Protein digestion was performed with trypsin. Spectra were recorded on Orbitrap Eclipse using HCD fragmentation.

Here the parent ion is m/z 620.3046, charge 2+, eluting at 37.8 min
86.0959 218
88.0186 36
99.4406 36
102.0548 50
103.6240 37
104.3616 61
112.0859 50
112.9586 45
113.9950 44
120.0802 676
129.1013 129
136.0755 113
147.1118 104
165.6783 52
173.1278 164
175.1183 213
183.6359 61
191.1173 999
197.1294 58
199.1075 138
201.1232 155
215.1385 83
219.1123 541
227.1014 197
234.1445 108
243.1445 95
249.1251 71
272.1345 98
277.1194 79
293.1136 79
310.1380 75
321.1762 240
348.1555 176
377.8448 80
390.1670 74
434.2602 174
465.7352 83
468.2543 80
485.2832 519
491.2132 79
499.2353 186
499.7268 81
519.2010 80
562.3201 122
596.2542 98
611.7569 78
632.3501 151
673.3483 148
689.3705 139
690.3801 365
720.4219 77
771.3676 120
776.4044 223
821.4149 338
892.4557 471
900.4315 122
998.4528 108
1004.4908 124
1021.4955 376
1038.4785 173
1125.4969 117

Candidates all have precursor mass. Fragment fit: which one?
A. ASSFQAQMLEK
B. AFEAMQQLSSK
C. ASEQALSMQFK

Option B. Count of matched b and y ions: 1 for A, 11 for B and 1 for C.

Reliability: 99%
Fragment matches: 86.0959 is L/I immonium, 102.0548 is E immonium, 120.0802 is F immonium, 129.1013 is y1-H2O, 147.1118 is y1, 173.1278 is int(LS-CO), 191.1173 is a2, 201.1232 is int(LS), 219.1123 is b2, 234.1445 is y2, 249.1251 is int(FE-CO), 277.1194 is int(FE), 321.1762 is y3, 348.1555 is b3, 434.2602 is y4, 562.3201 is y5, 673.3483 is y6-NH3, 690.3801 is y6, 821.4149 is y7, 892.4557 is y8, 1021.4955 is y9